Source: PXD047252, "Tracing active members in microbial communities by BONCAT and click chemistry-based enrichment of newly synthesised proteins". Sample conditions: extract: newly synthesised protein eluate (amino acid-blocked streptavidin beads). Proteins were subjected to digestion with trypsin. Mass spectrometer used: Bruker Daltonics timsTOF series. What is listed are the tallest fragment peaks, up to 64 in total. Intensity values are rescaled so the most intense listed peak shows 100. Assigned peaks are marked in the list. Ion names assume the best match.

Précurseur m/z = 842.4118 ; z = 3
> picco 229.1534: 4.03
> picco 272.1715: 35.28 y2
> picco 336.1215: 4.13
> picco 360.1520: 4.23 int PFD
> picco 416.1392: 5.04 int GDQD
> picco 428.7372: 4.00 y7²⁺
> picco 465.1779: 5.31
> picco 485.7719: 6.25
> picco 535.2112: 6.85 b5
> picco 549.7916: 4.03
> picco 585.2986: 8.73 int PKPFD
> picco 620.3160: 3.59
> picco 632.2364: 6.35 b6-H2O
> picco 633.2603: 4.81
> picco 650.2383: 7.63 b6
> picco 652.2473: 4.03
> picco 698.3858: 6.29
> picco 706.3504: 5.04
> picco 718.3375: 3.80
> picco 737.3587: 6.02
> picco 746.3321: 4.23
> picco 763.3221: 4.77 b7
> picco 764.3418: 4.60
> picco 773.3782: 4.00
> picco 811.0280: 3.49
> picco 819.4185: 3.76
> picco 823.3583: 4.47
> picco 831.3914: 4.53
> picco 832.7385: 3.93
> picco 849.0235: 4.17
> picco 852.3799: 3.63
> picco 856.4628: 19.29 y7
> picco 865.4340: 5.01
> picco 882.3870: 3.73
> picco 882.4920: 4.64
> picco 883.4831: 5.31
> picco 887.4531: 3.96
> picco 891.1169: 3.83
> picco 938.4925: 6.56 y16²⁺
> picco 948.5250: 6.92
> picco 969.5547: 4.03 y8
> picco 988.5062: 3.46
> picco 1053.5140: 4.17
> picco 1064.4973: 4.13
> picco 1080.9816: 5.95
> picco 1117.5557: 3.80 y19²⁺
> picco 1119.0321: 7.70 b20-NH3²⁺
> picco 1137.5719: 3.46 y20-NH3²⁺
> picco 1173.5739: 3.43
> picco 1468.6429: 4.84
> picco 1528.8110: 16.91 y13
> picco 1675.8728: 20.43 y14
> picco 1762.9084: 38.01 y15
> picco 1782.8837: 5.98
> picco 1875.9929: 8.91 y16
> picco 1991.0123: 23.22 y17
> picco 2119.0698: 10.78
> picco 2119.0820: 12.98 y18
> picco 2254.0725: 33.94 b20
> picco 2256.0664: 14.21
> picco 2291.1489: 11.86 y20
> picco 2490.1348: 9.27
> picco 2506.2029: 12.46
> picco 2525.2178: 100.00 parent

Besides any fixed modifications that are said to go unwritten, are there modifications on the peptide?
Nope.

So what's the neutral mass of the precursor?
2524.214 Da, which is the difference m/z − 1.00728 multiplied by 3.

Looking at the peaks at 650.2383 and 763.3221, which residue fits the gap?
The residue matching the gap of 113.0838 is leucine or isoleucine (L/I), residue mass 113.0841.

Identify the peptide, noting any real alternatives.
  AYGDQDLSFGPEYIIPKPFDPR, 99%